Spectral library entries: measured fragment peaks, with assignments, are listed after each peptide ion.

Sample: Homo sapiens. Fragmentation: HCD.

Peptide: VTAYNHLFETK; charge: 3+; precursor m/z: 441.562
110.071 : 0.07 imm. H
110.761 : 0.02
110.768 : 0.01
111.044 : 0.02
111.092 : 0.01
119.049 : 0.01
120.081 : 0.07 imm. F
128.107 : 0.28
129.054 : 0.02
129.102 : 0.26 y1-H2O+
130.086 : 0.16 y1-NH3+
130.094 : 0.01
136.075 : 0.23 imm. Y
136.084 : 0.02
138.091 : 0.07
141.065 : 0.01
145.097 : 0.10
147.112 : 0.24 y1+
155.081 : 0.01
155.118 : 0.02
164.082 : 0.01
165.216 : 0.01
168.078 : 0.02
169.059 : 0.02
171.135 : 0.03
171.148 : 0.45
171.162 : 0.02
173.091 : 0.04
173.128 : 0.23 a2+
174.066 : 0.02
175.118 : 0.02
183.112 : 0.06 b2-H2O+
183.148 : 0.02
185.128 : 0.01
187.109 : 0.01
190.659 : 0.01
197.128 : 0.02
199.143 : 0.13
201.122 : 0.11 b2+
207.111 : 0.12
211.144 : 0.07
212.138 : 0.02
223.155 : 0.01
224.114 : 0.02
226.153 : 0.03
230.149 : 0.11 y2-H2O+
233.164 : 0.01
235.082 : 0.02
235.106 : 0.03
246.180 : 0.09
248.160 : 0.41 y2+
251.149 : 0.03
252.107 : 0.07
255.143 : 0.01
267.023 : 0.01
278.113 : 0.06
290.204 : 0.01
298.101 : 0.02
310.214 : 0.02
312.164 : 0.02
314.169 : 0.09
329.191 : 0.24
359.191 : 0.04 y3-H2O+
359.261 : 0.02
365.187 : 0.10
376.355 : 0.01
377.201 : 0.04 y3+
387.708 : 0.03 y6++
398.146 : 0.03
410.202 : 0.09
429.247 : 0.02
433.260 : 0.25
444.731 : 0.08 y7++
456.317 : 0.28
458.226 : 0.07
486.206 : 0.03 internal AYNH
517.751 : 0.02 y8-NH3++
524.271 : 0.15 y4+
526.267 : 0.08 y8++
528.258 : 0.02 internal YNHL
561.780 : 0.10 y9++
569.401 : 0.02
571.315 : 0.24
582.262 : 0.02
599.287 : 0.02
612.303 : 0.10 y10++
620.336 : 0.13
637.353 : 0.15 y5+
641.302 : 0.03
686.344 : 1.00
691.410 : 0.02
697.954 : 0.02
700.335 : 0.03
719.406 : 0.04
774.413 : 0.11 y6+
785.413 : 0.12
888.425 : 0.03
976.431 : 0.02
Probability correct: 99%

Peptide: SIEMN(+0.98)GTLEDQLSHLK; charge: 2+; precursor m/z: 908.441
129.103 : 0.08 y1-H2O+
130.087 : 0.04 y1-NH3+
136.076 : 0.07
147.113 : 0.11 y1+
173.129 : 1.00 a2+
177.103 : 0.06
185.092 : 0.08
199.108 : 0.06
199.180 : 0.09
201.123 : 0.80 b2+
205.098 : 0.07
215.139 : 0.04 internal TL
225.099 : 0.03 internal SH
227.103 : 0.35
233.095 : 0.09 internal EM-CO
243.079 : 0.04 internal EM-H2O
243.136 : 0.05 internal IE
251.152 : 0.06 internal HL
254.150 : 0.03
256.093 : 0.03 internal N(+0.98)GT-H2O
258.145 : 0.03
260.197 : 0.15 y2+
261.090 : 0.04 internal EM
262.118 : 0.07
274.103 : 0.06 internal N(+0.98)GT
312.156 : 0.03 b3-H2O+
330.166 : 0.92 b3+
338.184 : 0.03 internal LSH
358.107 : 0.06
381.192 : 0.03
390.166 : 0.25
397.256 : 0.20 y3+
415.127 : 0.03
461.210 : 0.04 b4+
484.288 : 0.28 y4+
498.167 : 0.07
516.176 : 0.07
597.372 : 0.12 y5+
600.809 : 0.10
616.334 : 0.03
620.828 : 0.14 y11++
631.258 : 0.03
632.324 : 0.03
669.343 : 0.08 y12-H2O++
678.347 : 0.23 y12++
682.341 : 0.14
708.402 : 0.04 y6-NH3+
725.430 : 0.19 y6+
734.860 : 0.07 y13-H2O++
735.360 : 0.07 y13-H2O++ isotope
743.865 : 0.22 y13++
787.376 : 0.06
790.378 : 0.07
792.337 : 0.03
795.389 : 0.12
796.403 : 0.03
799.377 : 0.13 y14-H2O++
799.875 : 0.17 y14-NH3++
808.387 : 0.12 y14++
823.397 : 0.04
834.385 : 0.09
840.455 : 0.27 y7+
885.474 : 0.03
890.386 : 0.02
899.946 : 0.07
939.408 : 0.08
947.476 : 0.11
948.459 : 0.06
951.495 : 0.06 y8-H2O+
969.498 : 0.40 y8+
1054.441 : 0.14
1055.422 : 0.05
1074.598 : 0.02
1082.587 : 0.30 y9+
1094.551 : 0.03
1096.507 : 0.06
1103.563 : 0.06
1153.506 : 0.10
1163.628 : 0.21
1183.632 : 0.24 y10+
1200.613 : 0.57
1209.567 : 0.12
1210.590 : 0.04
1222.629 : 0.03
1240.652 : 0.34 y11+
1337.670 : 0.12 y12-H2O+
1338.667 : 0.14 y12-H2O+ isotope
1339.644 : 0.03
1355.682 : 0.89 y12+
1363.687 : 0.07
1468.681 : 0.05
1469.704 : 0.03 y13-NH3+
1486.712 : 0.26 y13+
1487.736 : 0.21
1505.726 : 0.03
1589.776 : 0.03
1590.769 : 0.06
1597.760 : 0.07 y14-H2O+
1602.863 : 0.03
1615.743 : 0.13
Probability correct: 99%

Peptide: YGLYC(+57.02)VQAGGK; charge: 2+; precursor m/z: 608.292
84.045 : 0.06 imm. Q-NH3
84.081 : 0.11 imm. K-NH3
86.097 : 1.00 imm. L/I
91.055 : 0.01
101.071 : 0.06 imm. Q
102.055 : 0.06
110.072 : 0.14
120.081 : 0.17
129.102 : 0.29 y1-H2O+
130.087 : 0.05 y1-NH3+
133.043 : 0.02 imm. C(cam)
134.027 : 0.06
134.282 : 0.01
136.076 : 0.69 imm. Y
143.118 : 0.02
147.113 : 0.10 y1+
148.076 : 0.02
149.814 : 0.01
151.924 : 0.01
157.097 : 0.02
166.061 : 0.01
173.129 : 0.07
175.119 : 0.05
176.037 : 0.03
181.097 : 0.01
186.124 : 0.01 y2-H2O+
193.097 : 0.06 a2+
197.128 : 0.01
199.180 : 0.02
201.124 : 0.07
203.120 : 0.02
204.134 : 0.08 y2+
215.140 : 0.02
216.098 : 0.02
216.135 : 0.02
221.059 : 0.07
221.092 : 0.26 b2+
231.044 : 0.02
237.136 : 0.02
244.129 : 0.02 y3-NH3+
249.054 : 0.07
249.159 : 0.11 internal LY-CO
259.104 : 0.01
261.155 : 0.10 y3+
272.172 : 0.05
276.165 : 0.08
277.155 : 0.02 internal LY
288.065 : 0.18
289.153 : 0.02
289.518 : 0.01
305.939 : 0.01
306.076 : 0.22
312.155 : 0.02
324.100 : 0.05 internal YC(+57.02)
332.193 : 0.14 y4+
334.177 : 0.15 b3+
341.192 : 0.14
359.138 : 0.05
377.149 : 0.17
387.134 : 0.03
388.166 : 0.02 internal C(+57.02)VQ
396.741 : 0.01
405.144 : 0.11
405.745 : 0.01
440.262 : 0.08
441.710 : 0.06 y8++
443.223 : 0.05 y5-NH3+
448.217 : 0.01
460.253 : 0.13 y5+
490.234 : 0.02
494.272 : 0.02
512.294 : 0.03
525.270 : 0.02
532.247 : 0.03
539.329 : 0.02
559.323 : 0.15 y6+
596.276 : 0.05
598.266 : 0.02
600.290 : 0.02
639.792 : 0.15
664.374 : 0.02
666.246 : 0.01
676.060 : 0.02
679.395 : 0.02
697.398 : 0.30
719.352 : 0.32 y7+
810.482 : 0.29
812.481 : 0.02
879.358 : 0.02
882.413 : 0.30 y8+
906.425 : 0.02
927.480 : 0.02
966.566 : 0.03
987.543 : 0.03
992.441 : 0.02
995.484 : 0.05
1052.523 : 0.12 y10+
1053.510 : 0.07
1067.462 : 0.02
Probability correct: 99%

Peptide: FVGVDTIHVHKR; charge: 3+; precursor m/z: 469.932
110.071 : 0.06 imm. H
120.081 : 1.00 imm. F
129.102 : 0.18 internal VG-CO
130.086 : 0.01
136.076 : 0.04
147.113 : 0.01
157.097 : 0.07 internal VG
158.091 : 0.02 y1-NH3+
171.076 : 0.01
171.149 : 0.03
175.119 : 0.22 y1+
187.144 : 0.03
189.086 : 0.02 internal DT-CO
197.164 : 0.01
199.071 : 0.02 internal DT-H2O
200.103 : 0.01
209.140 : 0.02 internal HV-CO
217.082 : 0.07 internal DT
219.149 : 0.77 a2+
237.135 : 0.05 internal HV
247.144 : 0.10 b2+
251.148 : 0.02 internal IH
266.161 : 0.06 internal HK
272.124 : 0.05 internal GVD
284.161 : 0.01
286.186 : 0.02 y2-NH3+
298.139 : 0.01
303.214 : 0.08 y2+
304.165 : 0.03 b3+
312.155 : 0.01
328.149 : 0.02
329.192 : 0.01
338.703 : 0.19 y5++
340.185 : 0.01
352.198 : 0.02 internal TIH
355.160 : 0.09
356.184 : 0.03
365.229 : 0.01 internal VHK
373.171 : 0.12 internal GVDT
395.245 : 0.05 y6++
423.245 : 0.03 y3-NH3+
436.762 : 0.01 y7-H2O++
440.273 : 0.28 y3+
445.769 : 0.12 y7++
447.217 : 0.02
458.262 : 0.02
467.223 : 0.02 internal DTIH
468.244 : 0.03
486.254 : 0.02
494.275 : 0.03 y8-H2O++
502.286 : 0.03 internal HVHK
503.283 : 0.11 y8++
522.311 : 0.01 y4-NH3+
539.341 : 0.27 y4+
552.818 : 0.02 y9++
553.318 : 0.02 y9++ isotope
558.363 : 0.03
563.809 : 0.02
566.296 : 0.02
572.319 : 0.04 y10-H2O++
581.327 : 0.31 y10++
595.320 : 0.03
605.303 : 0.02
623.314 : 0.06
630.861 : 0.05 y11++
644.213 : 0.02
659.372 : 0.03 y5-NH3+
676.399 : 0.55 y5+
694.385 : 0.02
704.369 : 0.02
722.379 : 0.05
789.483 : 0.10 y6+
831.443 : 0.02
859.440 : 0.02
890.531 : 0.07 y7+
987.538 : 0.03 y8-H2O+
1005.557 : 0.10 y8+
Probability correct: 99%

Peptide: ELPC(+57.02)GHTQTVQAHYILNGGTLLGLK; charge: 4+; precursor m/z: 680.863
103.074 : 0.04
110.071 : 0.14 imm. H
114.148 : 0.04
120.080 : 0.05
129.102 : 0.07 y1-H2O+
133.282 : 0.04
135.750 : 0.03
136.075 : 0.10 imm. Y
138.511 : 0.04
143.118 : 0.29
147.113 : 0.17 y1+
155.552 : 0.03
156.834 : 0.03
171.113 : 0.20
197.128 : 0.26
215.139 : 1.00 a2+
224.789 : 0.04
225.123 : 0.08 b2-H2O+
230.096 : 0.08
233.164 : 0.08
243.134 : 0.16 b2+
258.091 : 0.04
258.144 : 0.06
263.070 : 0.07
271.409 : 0.04
298.632 : 0.04
315.112 : 0.05 internal PC(+57.02)G
317.217 : 0.13 y3+
318.149 : 0.05
372.935 : 0.04
397.187 : 0.08
406.522 : 0.12
430.303 : 0.04 y4+
449.819 : 0.04
460.876 : 0.15
489.235 : 0.07
498.566 : 0.07
505.236 : 0.07
522.294 : 0.07
523.455 : 0.04
533.266 : 0.04
540.749 : 0.05
563.269 : 0.14
595.273 : 0.14
609.276 : 0.30
609.786 : 0.09
611.820 : 0.12
615.828 : 0.09
616.076 : 0.19
620.329 : 0.11 y23++++
620.581 : 0.15 y23++++ isotope
644.801 : 0.07
659.449 : 0.07
664.371 : 0.06
665.506 : 0.06
676.810 : 0.06
683.834 : 0.05
690.815 : 0.26
701.461 : 0.08 y7+
722.420 : 0.06
741.079 : 0.05 y21+++
747.354 : 0.15
758.480 : 0.14 y8+
764.303 : 0.04
774.011 : 0.06
788.754 : 0.08
790.948 : 0.07 y15-NH3++
794.421 : 0.16 y22+++
803.899 : 0.09
804.401 : 0.12
812.438 : 0.09
815.095 : 0.07
816.191 : 0.04
820.776 : 0.09
821.091 : 0.20 b23+++
826.773 : 0.72 y23+++
855.517 : 0.07
872.521 : 0.21 y9+
899.529 : 0.10 y17++
927.474 : 0.12
968.461 : 0.05
980.549 : 0.06
984.726 : 0.05
985.611 : 0.18 y10+
1041.486 : 0.08
1042.491 : 0.24
1043.507 : 0.10
1047.705 : 0.04
1083.105 : 0.05
1098.691 : 0.06 y11+
1111.607 : 0.07
1125.548 : 0.09
1189.533 : 0.19
1440.427 : 0.05
1566.159 : 0.05
1639.378 : 0.07
1674.444 : 0.05
1830.989 : 0.07
Probability correct: 99%